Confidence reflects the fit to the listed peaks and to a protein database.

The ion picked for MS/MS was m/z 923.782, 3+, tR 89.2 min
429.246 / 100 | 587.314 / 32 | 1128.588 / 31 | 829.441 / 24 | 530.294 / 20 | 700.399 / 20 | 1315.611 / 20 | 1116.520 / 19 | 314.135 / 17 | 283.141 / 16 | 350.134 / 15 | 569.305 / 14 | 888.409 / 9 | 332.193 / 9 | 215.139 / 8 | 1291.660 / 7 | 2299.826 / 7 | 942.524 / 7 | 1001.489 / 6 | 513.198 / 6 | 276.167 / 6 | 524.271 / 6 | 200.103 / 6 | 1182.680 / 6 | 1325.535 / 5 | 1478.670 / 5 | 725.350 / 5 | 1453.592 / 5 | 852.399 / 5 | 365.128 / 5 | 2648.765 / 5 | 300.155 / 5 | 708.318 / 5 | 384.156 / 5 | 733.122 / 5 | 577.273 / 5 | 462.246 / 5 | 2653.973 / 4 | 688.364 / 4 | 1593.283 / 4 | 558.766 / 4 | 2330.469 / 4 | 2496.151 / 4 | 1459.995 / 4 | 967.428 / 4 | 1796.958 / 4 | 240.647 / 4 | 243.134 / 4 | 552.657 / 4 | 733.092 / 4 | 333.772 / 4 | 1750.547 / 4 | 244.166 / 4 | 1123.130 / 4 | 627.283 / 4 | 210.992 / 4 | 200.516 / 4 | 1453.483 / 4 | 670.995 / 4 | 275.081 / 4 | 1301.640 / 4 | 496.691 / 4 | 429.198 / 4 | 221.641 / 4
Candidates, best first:
- SPEPLSNYLDAQYYGEIEIGTPGQK | 0.99
PTMs: none; Formula: C124H185N29O43; Calculated mass: 2768.3181 Da; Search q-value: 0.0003; Neutral mass: 2768.324 Da; Termini: one end was not made by the enzyme; Order not fixed by the main ion series: S1-E3, P4-L5, S6-N7, A11-Q12, G15-E16, G23-K25
What each peak is:
429.246 / 100 y4+ | 587.314 / 32 y6+ | 1128.588 / 31 y11+ | 829.441 / 24 y8+ | 530.294 / 20 y5+ | 700.399 / 20 y7+ | 1315.611 / 20 b12+ | 1116.520 / 19 b10+ | 314.135 / 17 b3+ | 283.141 / 16 int(PGQ) | 350.134 / 15 int(YGE) | 569.305 / 14 y6-H2O+ | 888.409 / 9 b8+ | 332.193 / 9 y3+ | 215.139 / 8 int(EI-CO) | 1291.660 / 7 y12+ | 2299.826 / 7 unassigned | 942.524 / 7 y9+ | 1001.489 / 6 b9+ | 513.198 / 6 int(YYGE) | 276.167 / 6 unassigned | 524.271 / 6 b5+ | 200.103 / 6 int(AQ) | 1182.680 / 6 unassigned | 1325.535 / 5 unassigned | 1478.670 / 5 b13+ | 725.350 / 5 b7+ | 1453.592 / 5 unassigned | 852.399 / 5 unassigned | 365.128 / 5 unassigned | 2648.765 / 5 unassigned | 300.155 / 5 int(LDA) | 708.318 / 5 b7-NH3+ | 384.156 / 5 int(YYG) | 733.122 / 5 unassigned | 577.273 / 5 unassigned | 462.246 / 5 unassigned | 2653.973 / 4 unassigned | 688.364 / 4 int(PLSNYL) | 1593.283 / 4 unassigned | 558.766 / 4 unassigned | 2330.469 / 4 unassigned | 2496.151 / 4 unassigned | 1459.995 / 4 unassigned | 967.428 / 4 unassigned | 1796.958 / 4 unassigned | 240.647 / 4 unassigned | 243.134 / 4 int(EI) | 552.657 / 4 unassigned | 733.092 / 4 unassigned | 333.772 / 4 unassigned | 1750.547 / 4 unassigned | 244.166 / 4 unassigned | 1123.130 / 4 unassigned | 627.283 / 4 unassigned | 210.992 / 4 unassigned | 200.516 / 4 unassigned | 1453.483 / 4 unassigned | 670.995 / 4 unassigned | 275.081 / 4 unassigned | 1301.640 / 4 unassigned | 496.691 / 4 unassigned | 429.198 / 4 int(GEIE) | 221.641 / 4 unassigned

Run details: enzyme=trypsin. Recorded on Q Exactive.